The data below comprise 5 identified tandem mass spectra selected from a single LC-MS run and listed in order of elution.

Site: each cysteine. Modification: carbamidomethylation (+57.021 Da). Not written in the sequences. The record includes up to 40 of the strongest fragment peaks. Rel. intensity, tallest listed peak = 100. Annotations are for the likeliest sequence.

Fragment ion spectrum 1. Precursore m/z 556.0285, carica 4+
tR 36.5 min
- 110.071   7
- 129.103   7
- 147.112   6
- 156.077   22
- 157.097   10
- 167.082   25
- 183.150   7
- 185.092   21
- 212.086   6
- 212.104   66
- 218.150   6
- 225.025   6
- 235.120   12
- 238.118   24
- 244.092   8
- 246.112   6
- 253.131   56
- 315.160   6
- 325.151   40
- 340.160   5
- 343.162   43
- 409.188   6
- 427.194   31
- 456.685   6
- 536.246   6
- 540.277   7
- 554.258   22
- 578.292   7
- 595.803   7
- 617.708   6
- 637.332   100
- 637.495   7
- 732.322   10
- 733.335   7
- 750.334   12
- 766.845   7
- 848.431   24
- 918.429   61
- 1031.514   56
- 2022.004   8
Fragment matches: 156.077 is y1, 253.131 is y2, 340.160 is y3, 427.194 is y4, 540.277 is y5, 637.332 is y6, 848.431 is y8, 595.803 is y12++, 750.334 is b7, 918.429 is b9, 1031.514 is b10, 235.120 is y2-H2O, 409.188 is y4-H2O, 732.322 is b7-H2O, 157.097 is internal-SP-CO, 167.082 is internal-SP-H2O, 185.092 is internal-SP, 212.104 is internal-PN, 246.112 is internal-SAS, 343.162 is internal-SSPA, 554.258 is internal-PSASPN, 110.071 is imm(H)
Ranked matches:
1. AVHHMSSPAIPSASPNPLSSPH | 90%

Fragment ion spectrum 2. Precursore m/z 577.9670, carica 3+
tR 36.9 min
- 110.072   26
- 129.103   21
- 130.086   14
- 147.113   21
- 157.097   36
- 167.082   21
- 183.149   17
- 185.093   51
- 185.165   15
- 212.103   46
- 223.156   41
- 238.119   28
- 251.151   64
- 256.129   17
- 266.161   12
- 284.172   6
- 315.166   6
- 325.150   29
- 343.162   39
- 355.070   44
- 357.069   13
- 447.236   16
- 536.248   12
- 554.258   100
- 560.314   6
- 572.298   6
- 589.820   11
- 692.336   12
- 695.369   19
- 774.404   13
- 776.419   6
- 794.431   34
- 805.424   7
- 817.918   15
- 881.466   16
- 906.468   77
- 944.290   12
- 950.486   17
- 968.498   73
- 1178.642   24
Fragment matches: 147.113 is y1, 284.172 is y2, 447.236 is y3, 560.314 is y4, 794.431 is y6, 881.466 is y7, 968.498 is y8, 1178.642 is y10, 589.820 is y10++, 695.369 is y12++, 774.404 is y14++, 817.918 is y15++, 185.093 is b2, 256.129 is b3, 343.162 is b4, 554.258 is b6, 129.103 is y1-H2O, 130.086 is y1-NH3, 266.161 is y2-H2O, 950.486 is y8-H2O, 167.082 is b2-H2O, 238.119 is b3-H2O, 325.150 is b4-H2O, 536.248 is b6-H2O, 157.097 is a2, 315.166 is a4, 212.103 is internal-PN, 223.156 is internal-HL-CO, 251.151 is internal-HL, 110.072 is imm(H)
Ranked matches:
1. PSASPNPLSSPHLYHK | 99%

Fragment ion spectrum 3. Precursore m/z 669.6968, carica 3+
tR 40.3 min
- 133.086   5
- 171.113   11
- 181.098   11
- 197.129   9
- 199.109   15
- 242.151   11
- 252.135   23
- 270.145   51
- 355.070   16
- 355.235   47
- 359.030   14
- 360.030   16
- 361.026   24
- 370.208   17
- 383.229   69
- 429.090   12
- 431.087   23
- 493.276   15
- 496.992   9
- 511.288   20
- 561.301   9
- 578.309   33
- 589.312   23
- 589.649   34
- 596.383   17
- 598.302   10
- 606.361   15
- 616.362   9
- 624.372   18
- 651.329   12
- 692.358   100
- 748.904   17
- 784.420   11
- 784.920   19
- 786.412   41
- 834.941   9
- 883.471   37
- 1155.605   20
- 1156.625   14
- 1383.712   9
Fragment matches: 561.301 is y5, 786.412 is y7, 1155.605 is y11, 578.309 is y11++, 1383.712 is y13, 692.358 is y13++, 748.904 is y14++, 784.420 is y15++, 834.941 is y16++, 883.471 is y17++, 589.312 is y17+++, 242.151 is b3, 511.288 is b6, 624.372 is b7, 493.276 is b6-H2O, 606.361 is b7-H2O, 596.383 is a7, 171.113 is internal-GL, 181.098 is internal-PT-H2O, 199.109 is internal-PT, 252.135 is internal-PTA-H2O, 270.145 is internal-PTA, 370.208 is internal-PSGK, 383.229 is internal-LPTA, 598.302 is internal-PMPSGK, 589.649 is y17+++ iso1, 784.920 is y15++ iso1
Ranked matches:
1. AGLPTALPMPSGKPQPTTSR | 90%

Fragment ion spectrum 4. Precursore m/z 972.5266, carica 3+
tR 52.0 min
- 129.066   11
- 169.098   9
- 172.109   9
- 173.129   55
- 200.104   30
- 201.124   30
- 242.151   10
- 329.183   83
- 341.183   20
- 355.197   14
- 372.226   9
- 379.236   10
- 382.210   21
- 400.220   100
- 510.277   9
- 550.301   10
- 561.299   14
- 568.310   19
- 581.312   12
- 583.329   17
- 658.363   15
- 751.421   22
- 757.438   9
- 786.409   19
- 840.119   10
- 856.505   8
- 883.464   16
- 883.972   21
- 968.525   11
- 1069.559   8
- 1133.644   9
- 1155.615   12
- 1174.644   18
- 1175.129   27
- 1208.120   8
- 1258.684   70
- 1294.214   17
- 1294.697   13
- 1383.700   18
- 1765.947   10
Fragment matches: 561.299 is y5, 786.409 is y7, 1155.615 is y11, 1383.700 is y13, 1765.947 is y17, 883.464 is y17++, 968.525 is y19++, 1069.559 is y21++, 1174.644 is y23++, 1258.684 is y25++, 1294.214 is y26++, 201.124 is b2, 329.183 is b3, 400.220 is b4, 568.310 is b6, 382.210 is b4-H2O, 550.301 is b6-H2O, 173.129 is a2, 372.226 is a4, 129.066 is internal-AG, 169.098 is internal-AP, 172.109 is internal-QA-CO, 200.104 is internal-QA, 242.151 is internal-LQ, 379.236 is internal-PAPL, 510.277 is internal-PAPLM, 581.312 is internal-PAPLMA, 583.329 is internal-PLMAGL, 883.972 is y17++ iso1
Ranked matches:
1. SLQAPAPLMAGLPTALPMPSGKPQPTTSR | 90%

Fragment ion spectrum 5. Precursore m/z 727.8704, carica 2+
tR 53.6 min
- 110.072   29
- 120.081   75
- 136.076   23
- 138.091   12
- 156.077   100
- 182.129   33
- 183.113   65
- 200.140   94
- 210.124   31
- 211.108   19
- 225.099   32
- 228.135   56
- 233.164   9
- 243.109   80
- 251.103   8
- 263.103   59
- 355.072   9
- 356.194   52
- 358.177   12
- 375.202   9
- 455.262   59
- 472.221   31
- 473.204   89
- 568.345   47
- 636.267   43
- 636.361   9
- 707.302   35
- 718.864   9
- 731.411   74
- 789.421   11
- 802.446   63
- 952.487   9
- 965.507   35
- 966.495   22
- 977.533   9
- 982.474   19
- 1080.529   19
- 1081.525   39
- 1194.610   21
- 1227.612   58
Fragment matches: 156.077 is y1, 243.109 is y2, 356.194 is y3, 455.262 is y4, 568.345 is y5, 731.411 is y6, 802.446 is y7, 965.507 is y8, 1080.529 is y9, 1227.612 is y10, 228.135 is b2, 375.202 is b3, 225.099 is y2-H2O, 210.124 is b2-H2O, 211.108 is b2-NH3, 358.177 is b3-NH3, 472.221 is b4-H2O, 473.204 is b4-NH3, 636.267 is b5-NH3, 707.302 is b6-NH3, 982.474 is b8-H2O, 200.140 is a2, 718.864 is parent-H2O++, 263.103 is internal-FD, 110.072 is imm(H), 120.081 is imm(F), 136.076 is imm(Y)
Ranked matches:
1. QVFDYAYIVLSH | 99%

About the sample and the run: Sample organism: Homo sapiens. The peptide ions were fragmented by HCD.